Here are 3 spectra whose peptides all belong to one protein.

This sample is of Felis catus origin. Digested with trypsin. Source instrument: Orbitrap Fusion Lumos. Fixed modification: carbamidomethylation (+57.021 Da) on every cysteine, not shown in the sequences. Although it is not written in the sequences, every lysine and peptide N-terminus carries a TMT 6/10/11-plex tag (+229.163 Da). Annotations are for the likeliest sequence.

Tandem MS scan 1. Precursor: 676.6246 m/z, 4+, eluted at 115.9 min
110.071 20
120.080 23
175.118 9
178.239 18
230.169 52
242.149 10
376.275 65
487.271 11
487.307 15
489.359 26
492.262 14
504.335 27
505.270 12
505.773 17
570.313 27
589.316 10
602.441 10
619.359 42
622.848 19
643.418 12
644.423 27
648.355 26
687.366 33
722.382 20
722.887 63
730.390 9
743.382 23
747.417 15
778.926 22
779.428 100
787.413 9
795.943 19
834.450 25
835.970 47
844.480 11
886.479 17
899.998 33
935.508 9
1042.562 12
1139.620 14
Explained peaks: 230.169 cleaved tag, 242.149 int(LQ), 376.275 y1, 487.271 b2, 487.307 y2-NH3, 504.335 y2, 619.359 y3, 622.848 b7²⁺, 687.366 b8²⁺, 722.887 b9²⁺, 747.417 y4, 779.428 b10²⁺, 834.450 y5, 835.970 b11²⁺, 899.998 b12²⁺
Sequences that fit:
* QEAEEAKEALLQASQDQK | 99%

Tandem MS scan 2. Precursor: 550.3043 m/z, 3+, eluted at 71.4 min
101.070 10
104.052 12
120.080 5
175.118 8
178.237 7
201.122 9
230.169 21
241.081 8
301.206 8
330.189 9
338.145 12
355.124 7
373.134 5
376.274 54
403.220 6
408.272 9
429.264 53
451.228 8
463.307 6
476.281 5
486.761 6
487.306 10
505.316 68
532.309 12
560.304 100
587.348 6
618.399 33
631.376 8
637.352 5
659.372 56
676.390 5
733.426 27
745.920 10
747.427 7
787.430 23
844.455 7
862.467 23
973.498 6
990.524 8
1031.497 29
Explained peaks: 101.070 immonium Q, 104.052 immonium M, 230.169 cleaved tag, 301.206 b1, 355.124 int(QED-H2O), 373.134 int(QED), 376.274 y1, 429.264 b2, 486.761 y6-H2O²⁺, 487.306 y2-H2O, 505.316 y2, 532.309 a3, 560.304 b3, 618.399 y3, 631.376 a4, 659.372 b4, 733.426 y4, 787.430 b5, 844.455 y5-H2O, 862.467 y5, 973.498 y6-NH3, 990.524 y6, 1031.497 b7
Sequences that fit:
* AQMVQEDLEK | 99%

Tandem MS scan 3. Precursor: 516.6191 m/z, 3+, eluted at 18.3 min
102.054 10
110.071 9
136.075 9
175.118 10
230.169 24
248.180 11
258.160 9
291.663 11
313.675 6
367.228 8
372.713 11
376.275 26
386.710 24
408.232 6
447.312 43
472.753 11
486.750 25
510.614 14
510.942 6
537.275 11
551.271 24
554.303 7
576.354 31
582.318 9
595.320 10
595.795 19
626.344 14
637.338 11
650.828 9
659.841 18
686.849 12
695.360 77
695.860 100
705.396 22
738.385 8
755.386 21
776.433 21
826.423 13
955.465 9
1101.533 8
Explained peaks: 102.054 immonium E, 230.169 cleaved tag, 258.160 b2²⁺, 313.675 b3-NH3²⁺, 376.275 y1, 386.710 b4²⁺, 447.312 y2, 486.750 b6²⁺, 510.614 prec-H2O³⁺, 510.942 prec-NH3³⁺, 551.271 b7²⁺, 576.354 y3, 595.320 y8²⁺, 626.344 b3-NH3, 705.396 y4, 755.386 b4-NH3, 776.433 y5, 826.423 b5-NH3, 955.465 b6-NH3, 1101.533 b7
Sequences that fit:
* ERQEAEEAK | 99%

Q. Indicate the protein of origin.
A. FERM domain-containing protein (MSN, A0ABI7X2K5).

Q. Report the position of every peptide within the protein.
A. ERQEAEEAK (468-476), QEAEEAKEALLQASQDQK (470-487), AQMVQEDLEK (525-534).

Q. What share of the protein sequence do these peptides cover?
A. The sequence coverage is 30 of 653 residues, equal to 5%.